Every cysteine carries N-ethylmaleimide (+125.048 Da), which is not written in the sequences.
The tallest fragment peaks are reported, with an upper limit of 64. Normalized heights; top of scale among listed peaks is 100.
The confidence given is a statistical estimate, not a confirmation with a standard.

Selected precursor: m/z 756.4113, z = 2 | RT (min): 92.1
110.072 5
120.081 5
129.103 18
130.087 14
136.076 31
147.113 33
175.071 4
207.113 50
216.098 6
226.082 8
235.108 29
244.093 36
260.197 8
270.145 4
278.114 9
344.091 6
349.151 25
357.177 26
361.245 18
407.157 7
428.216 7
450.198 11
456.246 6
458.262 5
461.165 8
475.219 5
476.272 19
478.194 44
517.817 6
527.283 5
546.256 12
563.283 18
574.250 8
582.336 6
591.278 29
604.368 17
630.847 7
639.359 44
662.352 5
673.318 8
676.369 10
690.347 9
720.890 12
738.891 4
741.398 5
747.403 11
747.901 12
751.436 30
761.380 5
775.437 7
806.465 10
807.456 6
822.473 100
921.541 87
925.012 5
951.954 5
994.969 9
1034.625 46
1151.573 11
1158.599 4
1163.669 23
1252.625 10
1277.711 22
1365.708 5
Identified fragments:
147.113 y1 +K
260.197 y2 +I
361.245 y3 +T
476.272 y4 +D
604.368 y5 +K
751.436 y6 +F
822.473 y7 +A
921.541 y8 +V
1034.625 y9 +L
517.817 y9++
1163.669 y10 +E
582.336 y10++
1277.711 y11 +N
639.359 y11++
720.890 y12++ +Y
235.108 b2 +AY
349.151 b3 +N
478.194 b4 +E
591.278 b5 +L
690.347 b6 +V
761.380 b7 +A
1151.573 b10 +FKD
1252.625 b11 +T
1365.708 b12 +I
129.103 y1-H2O
130.087 y1-NH3
458.262 y4-H2O
630.847 y11-NH3++
461.165 b4-NH3
574.250 b5-NH3
673.318 b6-NH3
207.113 a2
450.198 a4
563.283 a5
662.352 a6
747.403 p-H2O++
747.901 p-NH3++
216.098 internal NE-CO
226.082 internal NE-H2O
244.093 internal NE
278.114 internal YN
357.177 internal NEL
407.157 internal YNE
456.246 internal NELV
120.081 immonium F
136.076 immonium Y
Rank 1: AYNELVAFKDTIK (very strong, 99%)
Molecular formula: C70H110N16O21
Bond coverage: 12 of 12
From protein: Chaperonin containing TCP1 subunit 6 (CCT6, Q9VXQ5)
Stretches of unproven order: none

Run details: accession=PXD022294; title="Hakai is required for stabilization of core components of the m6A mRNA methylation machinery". Species of origin: Drosophila melanogaster. Experimental condition: strain: S2R+; material: cells; silac mix: Hakai knockdown (heavy) vs lacZ control knockdown (light), forward. Cleavage enzyme: trypsin. Instrument: Q Exactive Plus, HCD.